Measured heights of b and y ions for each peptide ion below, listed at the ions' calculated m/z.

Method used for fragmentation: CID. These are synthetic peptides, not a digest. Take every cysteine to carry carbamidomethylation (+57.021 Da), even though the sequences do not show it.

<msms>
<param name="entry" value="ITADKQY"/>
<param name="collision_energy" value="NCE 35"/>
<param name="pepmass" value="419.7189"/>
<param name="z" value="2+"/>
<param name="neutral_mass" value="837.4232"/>
<mass>182.081 215.139 310.140 312.653 329.182 363.177 401.203 438.235 529.298 553.262 624.299 657.357 725.346</mass>
<ab>9 39 2 1 1 2 3 2 3 9 100 14 21</ab>
<annotation>"y1+" "b2+" "y2+" "y5++" "b6++" "y6++" "b4+" "y3+" "b5+" "y4+" "y5+" "b6+" "y6+"</annotation>
</msms>

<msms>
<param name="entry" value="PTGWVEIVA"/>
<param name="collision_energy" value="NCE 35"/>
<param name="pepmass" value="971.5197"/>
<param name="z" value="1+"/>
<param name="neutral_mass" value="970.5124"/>
<mass>442.208 541.277 670.320 716.398 783.404 882.472</mass>
<ab>4 11 23 2 67 100</ab>
<annotation>"b4+" "b5+" "b6+" "y6+" "b7+" "b8+"</annotation>
</msms>

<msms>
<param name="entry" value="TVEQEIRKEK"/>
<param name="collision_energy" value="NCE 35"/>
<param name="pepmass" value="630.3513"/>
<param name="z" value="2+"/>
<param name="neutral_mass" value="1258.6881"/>
<mass>201.123 276.155 330.166 401.743 404.250 458.225 465.772 492.777 530.293 557.299 560.352 579.828 587.267 673.436 700.351 802.478 856.452 930.537 984.547 1059.579 1113.590</mass>
<ab>9 8 4 2 7 7 31 6 69 100 18 14 10 25 2 26 22 20 35 35 21</ab>
<annotation>"b2+" "y2+" "b3+" "y6++" "y3+" "b4+" "y7++" "b8++" "y8++" "b9++" "y4+" "y9++" "b5+" "y5+" "b6+" "y6+" "b7+" "y7+" "b8+" "y8+" "b9+"</annotation>
</msms>

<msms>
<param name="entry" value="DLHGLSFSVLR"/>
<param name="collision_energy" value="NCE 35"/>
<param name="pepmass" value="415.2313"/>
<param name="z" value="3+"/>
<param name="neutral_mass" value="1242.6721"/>
<mass>175.119 194.139 237.655 288.203 311.190 312.161 354.706 385.695 387.271 429.211 474.303 478.745 508.288 535.287 536.283 621.372 623.315 770.383 857.415</mass>
<ab>4 4 33 63 46 9 15 61 48 30 100 20 4 2 17 7 24 15 4</ab>
<annotation>"y1+" "y3++" "y4++" "y2+" "y5++" "b6++" "y6++" "b7++" "y3+" "b8++" "y4+" "b9++" "y9++" "b10++" "b5+" "y5+" "b6+" "b7+" "b8+"</annotation>
</msms>

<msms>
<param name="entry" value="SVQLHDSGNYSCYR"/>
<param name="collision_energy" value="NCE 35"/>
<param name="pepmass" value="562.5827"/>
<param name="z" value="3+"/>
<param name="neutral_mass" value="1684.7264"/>
<mass>187.108 293.126 315.166 338.182 374.658 384.188 428.250 431.679 460.190 469.720 498.213 503.706 551.252 585.245 594.768 629.749 674.783 680.336 686.291 748.308 750.320 756.315 767.368 824.390 862.351 919.373 938.433 1101.496</mass>
<ab>7 6 3 6 15 2 1 5 8 10 28 1 68 83 12 5 3 1 17 22 100 2 4 6 1 2 13 3</ab>
<annotation>"b2+" "y4++" "b3+" "y2+" "y5++" "b7++" "b4+" "y6++" "y7++" "b9++" "y3+" "y8++" "b10++" "y4+" "b11++" "y10++" "b12++" "b6+" "y11++" "y5+" "y12++" "b13++" "b7+" "b8+" "y6+" "y7+" "b9+" "b10+"</annotation>
</msms>

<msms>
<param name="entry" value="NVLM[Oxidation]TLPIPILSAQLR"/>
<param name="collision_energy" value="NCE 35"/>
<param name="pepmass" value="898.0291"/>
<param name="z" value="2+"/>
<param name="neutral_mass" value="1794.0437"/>
<mass>416.262 474.238 487.299 574.331 575.286 687.415 688.370 734.931 785.423 791.473 1010.636 1107.688 1108.643 1220.772 1221.728 1321.820 1468.856 1620.939</mass>
<ab>1 2 2 4 3 4 24 2 2 5 1 100 21 6 3 6 3 1</ab>
<annotation>"y3+" "b4+" "y4+" "y5+" "b5+" "y6+" "b6+" "y13++" "b7+" "y14++" "y9+" "y10+" "b10+" "y11+" "b11+" "y12+" "y13+" "b15+"</annotation>
</msms>